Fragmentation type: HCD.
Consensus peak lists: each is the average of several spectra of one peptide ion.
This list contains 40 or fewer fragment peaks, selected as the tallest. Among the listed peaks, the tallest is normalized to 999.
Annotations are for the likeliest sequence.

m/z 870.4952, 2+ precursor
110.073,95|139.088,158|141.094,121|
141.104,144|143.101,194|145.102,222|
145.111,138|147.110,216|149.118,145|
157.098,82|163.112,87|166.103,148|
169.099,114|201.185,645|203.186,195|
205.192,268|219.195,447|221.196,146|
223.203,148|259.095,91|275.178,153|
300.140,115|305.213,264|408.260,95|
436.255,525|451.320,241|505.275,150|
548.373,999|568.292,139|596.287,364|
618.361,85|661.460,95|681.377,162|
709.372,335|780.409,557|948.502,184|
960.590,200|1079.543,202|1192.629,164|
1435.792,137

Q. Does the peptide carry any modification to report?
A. Yes. Reportable: an iTRAQ 8-plex tag on the N-terminus, carbamidomethylation on C2 and an iTRAQ 8-plex tag on K10.

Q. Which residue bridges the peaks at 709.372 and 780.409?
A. With a residue mass of 71.037, alanine (A) matches the gap of 71.037.

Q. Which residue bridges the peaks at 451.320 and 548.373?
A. gap=97.053; residue=proline (P); residue mass=97.053

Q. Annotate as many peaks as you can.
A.
451.320: y1
548.373: y2
661.460: y3
960.590: y6
436.255: b1
596.287: b2
709.372: b3
780.409: b4
948.502: b6
1079.543: b7
1192.629: b8
408.260: a1
568.292: a2
681.377: a3
141.104: int AP-CO
169.099: int AP
300.140: int PAM
305.213: intact tag

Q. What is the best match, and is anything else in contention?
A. (+304.21)-MC(+57.02)IAPAMLPK(+304.21)
Estimated probability: 99%
Close rivals: nothing close